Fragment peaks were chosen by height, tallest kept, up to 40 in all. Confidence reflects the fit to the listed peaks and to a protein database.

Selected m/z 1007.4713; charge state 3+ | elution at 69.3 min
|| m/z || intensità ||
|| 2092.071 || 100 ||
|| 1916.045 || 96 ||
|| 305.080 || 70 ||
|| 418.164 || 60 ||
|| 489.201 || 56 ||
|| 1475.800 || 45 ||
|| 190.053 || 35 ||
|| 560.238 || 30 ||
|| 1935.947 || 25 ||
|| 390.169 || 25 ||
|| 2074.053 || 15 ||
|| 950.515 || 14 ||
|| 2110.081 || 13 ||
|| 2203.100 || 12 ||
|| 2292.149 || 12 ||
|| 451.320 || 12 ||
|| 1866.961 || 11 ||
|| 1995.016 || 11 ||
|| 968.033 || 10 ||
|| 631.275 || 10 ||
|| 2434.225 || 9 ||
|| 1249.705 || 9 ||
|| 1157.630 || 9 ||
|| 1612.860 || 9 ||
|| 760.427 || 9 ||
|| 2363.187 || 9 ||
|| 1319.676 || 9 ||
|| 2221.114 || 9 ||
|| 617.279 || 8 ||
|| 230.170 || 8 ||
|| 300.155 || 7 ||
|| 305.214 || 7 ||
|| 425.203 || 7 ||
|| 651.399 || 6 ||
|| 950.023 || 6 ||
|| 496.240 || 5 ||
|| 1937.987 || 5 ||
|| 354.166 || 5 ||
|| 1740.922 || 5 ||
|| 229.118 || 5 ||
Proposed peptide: (+42.01)-M(+15.99)DLAAAAEPGAGS(+79.97)QHPEVRDEVAEK(+304.21) - confident, 99%
Molecular formula: C117[13C]7H200N33[15N]2O48PS
Theoretical neutral mass: 3019.3919 Da
Error: +0.1 ppm
Share of listed intensity explained: 71%
Backbone bonds with an ion: 12 of 24
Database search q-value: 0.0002
Order not shown by the fragments: A7-S13, P16-E17, V18-V22, A23-E24
Assigned peaks:
190.053: b1
229.118: internal DL
300.155: internal DLA
305.080: b2
305.214: tag ion
354.166: b3-CH4SO
390.169: a3
418.164: b3
425.203: b4-CH4SO
451.320: y1
489.201: b4
496.240: b5-CH4SO
560.238: b5
631.275: b6
651.399: y3
1249.705: y8
1475.800: y10
1612.860: y11
1740.922: y12
1866.961: y14-H3PO4
1937.987: y15-H3PO4
1995.016: y16-H3PO4
2092.071: y17-H3PO4
2221.114: y18-H3PO4
2292.149: y19-H3PO4
2363.187: y20-H3PO4
2434.225: y21-H3PO4

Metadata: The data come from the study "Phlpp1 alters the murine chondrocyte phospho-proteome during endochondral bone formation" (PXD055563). This one is from Mus musculus. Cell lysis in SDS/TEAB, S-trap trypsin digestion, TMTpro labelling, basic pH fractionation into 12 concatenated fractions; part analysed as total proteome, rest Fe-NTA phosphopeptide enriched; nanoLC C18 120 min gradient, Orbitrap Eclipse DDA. Sample details: material: chondrocytes; extract: phosphopeptide enriched (Fe-NTA); fraction: 03. Proteins were digested with trypsin.